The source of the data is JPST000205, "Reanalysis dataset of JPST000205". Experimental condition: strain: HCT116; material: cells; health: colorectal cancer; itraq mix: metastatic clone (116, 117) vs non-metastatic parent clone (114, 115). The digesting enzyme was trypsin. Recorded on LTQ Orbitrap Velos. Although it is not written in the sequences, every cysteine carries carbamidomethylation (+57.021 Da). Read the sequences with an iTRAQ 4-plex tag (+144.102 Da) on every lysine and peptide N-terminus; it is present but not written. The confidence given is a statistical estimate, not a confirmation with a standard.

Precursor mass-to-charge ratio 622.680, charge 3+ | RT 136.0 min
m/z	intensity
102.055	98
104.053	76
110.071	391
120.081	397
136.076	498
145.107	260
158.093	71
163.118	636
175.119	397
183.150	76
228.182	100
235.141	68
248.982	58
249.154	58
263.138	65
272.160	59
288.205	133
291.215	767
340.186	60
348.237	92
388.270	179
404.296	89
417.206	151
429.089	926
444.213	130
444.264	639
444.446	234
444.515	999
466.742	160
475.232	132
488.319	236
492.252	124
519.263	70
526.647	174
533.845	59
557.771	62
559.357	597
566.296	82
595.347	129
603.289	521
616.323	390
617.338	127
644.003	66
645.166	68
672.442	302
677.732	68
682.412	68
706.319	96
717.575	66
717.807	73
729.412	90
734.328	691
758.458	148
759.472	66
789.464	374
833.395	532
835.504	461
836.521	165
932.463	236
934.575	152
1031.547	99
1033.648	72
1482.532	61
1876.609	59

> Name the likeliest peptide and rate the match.
- TNDQMVVVYLASLIR (confident)

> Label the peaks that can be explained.
  734.328 b5
  559.357 y5
  833.395 b6
  603.289 b4
  136.076 imm. Y
  835.504 y7
  175.119 y1
  672.442 y6
  488.319 y4
  932.463 b7
  934.575 y8
  288.205 y2
  475.232 b3
  1031.547 b8
  104.053 imm. M
  1033.648 y9
  158.093 y1-NH3
  272.160 LAS internal

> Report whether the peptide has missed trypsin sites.
No.

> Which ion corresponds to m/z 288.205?
m/z: 288.205 | Ion: y2 | Description: the last 2 residues (IR), charge 1+

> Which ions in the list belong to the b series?
b3, b4, b5, b6, b7 and b8.

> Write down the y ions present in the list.
y1, y2, y4, y5, y6, y7, y8 and y9.